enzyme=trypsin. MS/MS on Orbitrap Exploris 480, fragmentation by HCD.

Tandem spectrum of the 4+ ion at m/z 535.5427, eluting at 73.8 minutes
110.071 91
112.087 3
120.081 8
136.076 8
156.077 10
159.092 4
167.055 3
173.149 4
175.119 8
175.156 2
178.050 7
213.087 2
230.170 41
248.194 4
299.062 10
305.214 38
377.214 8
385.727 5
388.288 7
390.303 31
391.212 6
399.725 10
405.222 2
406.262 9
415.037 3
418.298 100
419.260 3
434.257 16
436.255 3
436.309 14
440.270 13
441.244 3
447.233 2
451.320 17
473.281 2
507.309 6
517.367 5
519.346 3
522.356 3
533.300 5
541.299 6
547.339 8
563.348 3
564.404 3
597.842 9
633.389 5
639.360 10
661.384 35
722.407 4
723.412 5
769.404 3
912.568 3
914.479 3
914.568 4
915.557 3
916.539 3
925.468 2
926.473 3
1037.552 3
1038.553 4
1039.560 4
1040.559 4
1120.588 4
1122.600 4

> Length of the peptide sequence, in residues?
A total of 13 residues.

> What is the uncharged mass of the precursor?
Applying (m/z − 1.00728) × 4 yields 2138.142 Da.

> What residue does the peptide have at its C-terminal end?
It is lysine (K).

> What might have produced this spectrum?
[TMTpro]-ELNHM[Oxidation]LSDTGNRK[TMTpro] - near certain

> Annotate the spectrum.
H immonium = 110.07, R-NH3 immonium = 112.09, tag ion = 305.21, b4-NH3 2+ = 391.21, b4 2+ = 399.73, a1 = 406.26, b1 = 434.26, y5 2+ = 440.27, y1 = 451.32, a2 = 519.35, y7 2+ = 541.30, b2 = 547.34, y8 2+ = 597.84, a3 = 633.39, b3 = 661.38, b6-H2O = 1040.56

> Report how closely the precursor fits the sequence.
The theoretical m/z is 535.5423, which gives an error of +0.8 ppm.

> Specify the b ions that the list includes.
b1, b2, b3 and b4.